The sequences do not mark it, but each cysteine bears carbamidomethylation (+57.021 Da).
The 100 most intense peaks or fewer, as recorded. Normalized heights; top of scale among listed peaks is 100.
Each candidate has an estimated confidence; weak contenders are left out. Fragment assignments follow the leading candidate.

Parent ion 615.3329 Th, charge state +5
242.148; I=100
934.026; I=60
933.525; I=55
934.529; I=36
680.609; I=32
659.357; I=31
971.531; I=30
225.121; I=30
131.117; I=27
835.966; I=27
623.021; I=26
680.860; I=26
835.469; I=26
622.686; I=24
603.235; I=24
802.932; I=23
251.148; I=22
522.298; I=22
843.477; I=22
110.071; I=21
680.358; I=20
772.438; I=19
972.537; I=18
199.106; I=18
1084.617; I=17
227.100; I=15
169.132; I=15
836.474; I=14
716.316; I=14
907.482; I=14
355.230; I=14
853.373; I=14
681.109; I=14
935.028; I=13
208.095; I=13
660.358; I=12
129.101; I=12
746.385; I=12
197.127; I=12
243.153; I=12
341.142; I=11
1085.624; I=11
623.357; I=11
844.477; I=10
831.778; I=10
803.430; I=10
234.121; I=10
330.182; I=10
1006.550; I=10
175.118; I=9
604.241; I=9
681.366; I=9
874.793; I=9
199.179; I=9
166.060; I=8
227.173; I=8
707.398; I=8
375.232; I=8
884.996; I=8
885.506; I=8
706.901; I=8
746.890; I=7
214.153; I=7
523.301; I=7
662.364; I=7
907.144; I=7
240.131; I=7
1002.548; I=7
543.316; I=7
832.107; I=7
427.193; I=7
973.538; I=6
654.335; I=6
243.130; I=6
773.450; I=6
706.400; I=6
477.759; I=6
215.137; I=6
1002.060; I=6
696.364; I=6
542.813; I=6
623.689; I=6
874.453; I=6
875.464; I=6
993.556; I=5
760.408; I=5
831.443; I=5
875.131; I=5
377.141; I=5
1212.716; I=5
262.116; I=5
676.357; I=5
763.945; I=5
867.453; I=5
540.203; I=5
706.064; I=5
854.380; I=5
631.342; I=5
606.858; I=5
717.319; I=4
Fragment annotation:
m/z 175.118: y1 +R
m/z 375.232: y3 +SL
m/z 522.298: y4 +F
m/z 659.357: y5 +H
m/z 330.182: y5^2+
m/z 772.438: y6 +L
m/z 843.477: y7 +A
m/z 971.531: y8 +Q
m/z 1084.617: y9 +I
m/z 542.813: y9^2+
m/z 1212.716: y10 +K
m/z 606.858: y10^2+
m/z 706.901: y12^2+ +AE
m/z 835.469: y15^2+ +GSL
m/z 884.996: y16^2+ +V
m/z 933.525: y17^2+ +P
m/z 622.686: y17^3+
m/z 1002.060: y18^2+ +H
m/z 706.064: y19^3+ +I
m/z 831.443: y22^3+ +NFD
m/z 874.453: y23^3+ +E
m/z 242.148: b2 +LQ
m/z 355.230: b3 +L
m/z 477.759: y8-17^2+
m/z 225.121: b2-17
m/z 214.153: a2
m/z 169.132: internal-PV-28
m/z 197.127: internal-PV
m/z 199.106: internal-PE-28
m/z 227.100: internal-PE
m/z 234.121: internal-NF-28
m/z 251.148: internal-IH
m/z 262.116: internal-NF
m/z 341.142: internal-PEN
m/z 377.141: internal-NFD
m/z 603.235: internal-PENFD
m/z 716.316: internal-PENFDI
m/z 110.071: H immonium
m/z 243.153: b2 isotope
m/z 523.301: y4 isotope
m/z 543.316: y9^2+ isotope
m/z 604.241: internal-PENFD isotope
m/z 623.021: y17^3+ isotope
m/z 623.357: y17^3+ 2nd isotope
m/z 623.689: y17^3+ 3rd isotope
m/z 660.358: y5 isotope
m/z 706.400: y19^3+ isotope
m/z 707.398: y12^2+ isotope
m/z 717.319: internal-PENFDI isotope
m/z 831.778: y22^3+ isotope
m/z 832.107: y22^3+ 2nd isotope
m/z 835.966: y15^2+ isotope
m/z 836.474: y15^2+ 2nd isotope
m/z 844.477: y7 isotope
m/z 874.793: y23^3+ isotope
m/z 875.131: y23^3+ 2nd isotope
m/z 875.464: y23^3+ 3rd isotope
m/z 934.026: y17^2+ isotope
m/z 934.529: y17^2+ 2nd isotope
m/z 935.028: y17^2+ 3rd isotope
m/z 972.537: y8 isotope
m/z 973.538: y8 2nd isotope
m/z 1085.624: y9 isotope
Proposed peptide: LQLPENFDIHPVGSLAEKIQALHFSLR 99%
Chemical formula: C141H222N38O39; Theoretical neutral mass: 3071.6556 Da; Precursor mass error: -8.9 ppm; Bond coverage: 19 of 26; From protein: Ankyrin repeat and SOCS box protein 6 (ASB6, Q9NWX5); Neutral mass: 3071.628 Da; Residues the ladder does not order: L1-Q2, N6-D8, G13-L15, A16-E17, S25-L26

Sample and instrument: Taxonomy: Homo sapiens. Digestion protease: trypsin. Fragmentation used: HCD.